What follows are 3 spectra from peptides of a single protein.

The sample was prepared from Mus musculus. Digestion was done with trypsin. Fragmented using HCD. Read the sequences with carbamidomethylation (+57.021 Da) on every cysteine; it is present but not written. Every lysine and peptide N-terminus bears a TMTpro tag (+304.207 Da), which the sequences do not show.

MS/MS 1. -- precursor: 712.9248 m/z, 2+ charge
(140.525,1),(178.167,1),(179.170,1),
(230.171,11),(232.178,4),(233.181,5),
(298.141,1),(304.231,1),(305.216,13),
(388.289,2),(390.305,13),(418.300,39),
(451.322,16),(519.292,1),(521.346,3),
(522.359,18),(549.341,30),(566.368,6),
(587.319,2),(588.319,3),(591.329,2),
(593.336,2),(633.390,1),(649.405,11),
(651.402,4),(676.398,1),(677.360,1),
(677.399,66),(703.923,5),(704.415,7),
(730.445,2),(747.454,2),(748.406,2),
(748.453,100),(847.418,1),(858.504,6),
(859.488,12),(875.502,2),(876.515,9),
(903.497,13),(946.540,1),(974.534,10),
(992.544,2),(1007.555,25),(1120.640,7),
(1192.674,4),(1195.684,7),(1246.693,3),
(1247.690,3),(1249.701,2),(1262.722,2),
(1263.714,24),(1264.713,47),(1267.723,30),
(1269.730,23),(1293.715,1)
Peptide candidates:
* LMQPEAK	99%
Interpreted peaks:
298.141: PEA internal
305.216: intact tag
390.305: a1
418.300: b1
451.322: y1
521.346: a2
522.359: y2
549.341: b2
633.390: y3-H2O
649.405: a3
651.402: y3
677.399: b3
703.923: p-H2O++
704.415: p-NH3++
730.445: y4-H2O
748.453: y4
858.504: y5-H2O
859.488: y5-NH3
875.502: a5
876.515: y5
903.497: b5
946.540: a6
974.534: b6
1007.555: y6

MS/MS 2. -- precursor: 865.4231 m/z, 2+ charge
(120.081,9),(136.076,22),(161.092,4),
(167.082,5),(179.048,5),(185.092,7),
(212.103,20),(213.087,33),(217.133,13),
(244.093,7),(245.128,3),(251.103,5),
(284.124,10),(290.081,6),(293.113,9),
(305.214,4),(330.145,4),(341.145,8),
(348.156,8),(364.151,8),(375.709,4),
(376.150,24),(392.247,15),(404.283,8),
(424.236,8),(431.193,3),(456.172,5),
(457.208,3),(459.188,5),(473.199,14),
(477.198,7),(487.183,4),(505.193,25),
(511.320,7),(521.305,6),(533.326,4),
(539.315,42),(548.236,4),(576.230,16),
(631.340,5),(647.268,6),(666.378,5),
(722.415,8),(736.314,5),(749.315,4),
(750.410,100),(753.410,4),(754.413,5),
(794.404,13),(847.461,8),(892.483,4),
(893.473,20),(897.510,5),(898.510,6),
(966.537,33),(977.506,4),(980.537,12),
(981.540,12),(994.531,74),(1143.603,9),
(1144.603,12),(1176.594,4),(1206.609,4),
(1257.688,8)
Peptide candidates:
* SFPNPFPDYEAAA	99%
Interpreted peaks:
120.081: F immonium
136.076: Y immonium
161.092: y2
305.214: intact tag
364.151: YEA internal
376.150: PDY internal
392.247: b1
457.208: PFPD internal
505.193: PDYE internal
511.320: a2
521.305: b2-H2O
539.315: b2
576.230: PDYEA internal
647.268: PDYEAA internal
722.415: a4
736.314: y7
749.315: PFPDYE internal
750.410: b4
847.461: b5
966.537: a6
977.506: b6-NH3
994.531: b6
1206.609: b8

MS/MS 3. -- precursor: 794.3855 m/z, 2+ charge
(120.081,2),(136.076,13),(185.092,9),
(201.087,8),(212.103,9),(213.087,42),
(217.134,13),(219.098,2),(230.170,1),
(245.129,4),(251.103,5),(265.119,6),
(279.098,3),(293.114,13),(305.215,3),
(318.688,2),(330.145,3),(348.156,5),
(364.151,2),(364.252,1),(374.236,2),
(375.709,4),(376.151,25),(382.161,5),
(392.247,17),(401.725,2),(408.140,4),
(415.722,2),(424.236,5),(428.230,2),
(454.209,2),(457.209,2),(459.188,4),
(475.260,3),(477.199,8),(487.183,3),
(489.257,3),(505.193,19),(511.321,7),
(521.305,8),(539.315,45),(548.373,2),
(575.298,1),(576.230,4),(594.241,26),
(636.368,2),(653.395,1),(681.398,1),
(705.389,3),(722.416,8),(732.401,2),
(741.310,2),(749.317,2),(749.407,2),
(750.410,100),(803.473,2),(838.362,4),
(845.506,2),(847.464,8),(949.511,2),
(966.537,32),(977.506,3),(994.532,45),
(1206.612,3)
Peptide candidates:
* SFPNPFPDYEA	99%
Interpreted peaks:
120.081: F immonium
136.076: Y immonium
185.092: PD-CO internal
201.087: y2-H2O
212.103: PN internal
213.087: PD internal
217.134: FP-CO internal
219.098: y2
245.129: FP internal
251.103: DY-CO internal
265.119: YE-CO internal
279.098: DY internal
293.114: YE internal
305.215: intact tag
364.151: y3-H2O
364.252: a1
376.151: PDY internal
382.161: y3
392.247: b1
408.140: DYE internal
457.209: PFPD internal
505.193: PDYE internal
511.321: a2
521.305: b2-H2O
539.315: b2
576.230: y5-H2O
594.241: y5
636.368: b3
722.416: a4
732.401: b4-H2O
741.310: y6
749.317: PFPDYE internal
750.410: b4
838.362: y7
847.464: b5
966.537: a6
977.506: b6-NH3
994.532: b6
1206.612: b8

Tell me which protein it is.
LanC-like protein 2 (Lancl2, Q9JJK2).

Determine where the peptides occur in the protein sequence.
SFPNPFPDYEA (22-32), SFPNPFPDYEAAA (22-34), LMQPEAK (273-279).

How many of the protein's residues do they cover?
20 out of 450 residues (4%).